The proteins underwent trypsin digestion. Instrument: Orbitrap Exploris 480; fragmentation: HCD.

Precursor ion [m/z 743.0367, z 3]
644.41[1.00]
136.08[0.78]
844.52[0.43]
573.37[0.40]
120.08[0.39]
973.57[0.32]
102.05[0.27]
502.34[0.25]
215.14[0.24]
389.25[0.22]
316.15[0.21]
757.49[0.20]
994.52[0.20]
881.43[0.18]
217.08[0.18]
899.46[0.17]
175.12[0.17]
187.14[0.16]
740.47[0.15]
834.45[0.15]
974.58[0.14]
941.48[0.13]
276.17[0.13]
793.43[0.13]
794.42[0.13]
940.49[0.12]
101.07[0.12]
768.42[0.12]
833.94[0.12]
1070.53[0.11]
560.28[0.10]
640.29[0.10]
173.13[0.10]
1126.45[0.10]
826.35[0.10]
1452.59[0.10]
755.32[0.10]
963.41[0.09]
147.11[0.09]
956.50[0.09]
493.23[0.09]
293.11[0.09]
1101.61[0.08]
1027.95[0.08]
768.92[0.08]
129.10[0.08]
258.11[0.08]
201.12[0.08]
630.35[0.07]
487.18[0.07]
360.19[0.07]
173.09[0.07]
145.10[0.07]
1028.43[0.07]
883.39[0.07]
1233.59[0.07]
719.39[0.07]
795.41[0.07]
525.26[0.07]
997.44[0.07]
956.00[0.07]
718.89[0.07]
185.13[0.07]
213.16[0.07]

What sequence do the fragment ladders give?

The precursor at m/z 743.0367, charge 3+, has a neutral mass of 2226.088 Da.

y ions: C-terminus first, starting mass water plus a proton (19.018):
y1 175.12: +156.10 = R
y2 276.17: +101.05 = T
y3 389.25: +113.08 = L/I
y4 502.34: +113.09 = L/I
y5 573.37: +71.03 = A
y6 644.41: +71.04 = A
y7 757.49: +113.08 = L/I
y8 844.52: +87.03 = S
y9 973.57: +129.05 = E
y10 1101.61: +128.04 = Q
From the end of the y ladder to the whole peptide (MH+): 1125.49 = residues left unassigned

Reading the b ions from the N-terminus, with a proton (1.007) as the start:
b2 215.14: +214.13 = a gap that could be L/I + T
b4 493.23: +278.09 = a gap that could be D + Y, or F + M, or M + M(+15.99)
b5 640.29: +147.06 = F
b6 755.32: +115.03 = D
b7 826.35: +71.03 = A
b8 883.39: +57.04 = G
b9 997.44: +114.05 = N

Joining the ladders at b 997.44 and y 1101.61: 129.05 = E

What the steps support is [gap 214.13][gap 278.09]FDAGNEQESLAALLTR; they leave the rest open. Mass does not tell L from I, so L stands for either.

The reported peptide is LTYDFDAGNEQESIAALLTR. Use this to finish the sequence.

The gap of 214.13 is LT, calculated 214.132.
The gap of 278.09 is YD, calculated 278.090.
The whole peptide comes to 2226.080 Da, against 2226.088 measured.

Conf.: 99%
Fragment matches:
175.12  y1
276.17  y2
389.25  y3
502.34  y4
573.37  y5
644.41  y6
757.49  y7
844.52  y8
973.57  y9
1101.61  y10
794.42  y15^2
215.14  b2
493.23  b4
640.29  b5
755.32  b6
826.35  b7
883.39  b8
997.44  b9
1126.45  b10
740.47  y7-NH3
360.19  b3-H2O
1452.59  b13-H2O
187.14  a2
173.13  internal SI-CO
185.13  internal IA
201.12  internal SI
217.08  internal ES
258.11  internal EQ
101.07  imm Q
102.05  imm E
120.08  imm F
136.08  imm Y